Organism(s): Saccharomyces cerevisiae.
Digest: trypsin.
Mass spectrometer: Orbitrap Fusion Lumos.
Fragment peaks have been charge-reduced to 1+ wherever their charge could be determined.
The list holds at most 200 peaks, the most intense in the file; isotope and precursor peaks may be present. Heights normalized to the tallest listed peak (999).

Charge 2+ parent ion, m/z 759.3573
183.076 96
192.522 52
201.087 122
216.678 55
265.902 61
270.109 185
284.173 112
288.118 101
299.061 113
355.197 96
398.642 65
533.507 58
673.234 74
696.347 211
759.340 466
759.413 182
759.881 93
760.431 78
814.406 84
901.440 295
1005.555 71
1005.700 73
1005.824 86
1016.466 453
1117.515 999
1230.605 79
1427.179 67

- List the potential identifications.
  * EASLTDSSNESLHK [confident, 99%]

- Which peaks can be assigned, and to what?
  284.173 y2 +HK
814.406 y7
901.440 y8 +S
1016.466 y9 +D
1117.515 y10 +T
1230.605 y11 +L
201.087 b2 +EA
288.118 b3 +S
183.076 b2-H2O
270.109 b3-H2O

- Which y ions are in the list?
  y2, y7, y8, y9, y10 and y11.

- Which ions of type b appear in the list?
  b2 and b3.